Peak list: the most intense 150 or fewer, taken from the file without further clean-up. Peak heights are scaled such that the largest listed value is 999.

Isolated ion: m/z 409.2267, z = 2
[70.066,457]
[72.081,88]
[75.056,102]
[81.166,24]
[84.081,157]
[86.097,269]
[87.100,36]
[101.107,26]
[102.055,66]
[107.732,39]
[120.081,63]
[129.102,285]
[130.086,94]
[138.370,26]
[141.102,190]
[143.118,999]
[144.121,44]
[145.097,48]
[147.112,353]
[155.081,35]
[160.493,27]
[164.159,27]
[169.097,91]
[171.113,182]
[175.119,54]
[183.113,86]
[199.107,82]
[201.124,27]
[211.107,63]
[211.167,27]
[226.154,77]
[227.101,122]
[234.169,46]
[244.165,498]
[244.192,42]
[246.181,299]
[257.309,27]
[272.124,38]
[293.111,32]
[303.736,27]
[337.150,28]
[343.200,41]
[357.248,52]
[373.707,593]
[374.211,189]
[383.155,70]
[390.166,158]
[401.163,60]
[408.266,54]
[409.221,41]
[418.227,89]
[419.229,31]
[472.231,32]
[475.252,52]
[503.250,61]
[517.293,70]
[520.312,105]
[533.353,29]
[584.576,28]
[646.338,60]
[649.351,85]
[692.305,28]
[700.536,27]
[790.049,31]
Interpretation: APEYLPK
Confidence in the match: 0.99
Chemical formula: C39H60N8O11
Precursor mass error: +0.8 ppm
Share of listed intensity explained: 56%
Cleavages seen: 6 of 6
Protein match: Glutamate decarboxylase (ASPBRDRAFT_46120, A0A1L9UAY6)
Protein positions: 307-313
Organism: Aspergillus brasiliensis
Measured neutral mass: 816.439 Da
Stretches of unproven order: none
Labelled peaks: 147.112 y1, 244.165 y2, 357.248 y3, 520.312 y4, 649.351 y5, 373.707 y6++, 169.097 b2, 129.102 y1-H2O, 130.086 y1-NH3, 226.154 y2-H2O, 141.102 a2, 199.107 int(PE-CO), 227.101 int(PE), 293.111 int(EY), 390.166 int(PEY), 503.250 int(PEYL), 70.066 immonium P, 84.081 immonium K-NH3, 86.097 immonium L/I, 101.107 immonium K, 102.055 immonium E, 87.100 immonium L/I iso1, 374.211 y6++ iso1

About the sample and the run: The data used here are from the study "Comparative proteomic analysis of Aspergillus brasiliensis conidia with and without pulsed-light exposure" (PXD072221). Organism: Aspergillus brasiliensis CBS 101740. Peptides were produced with trypsin as the protease. Measurements were performed with Q Exactive HF as the instrument.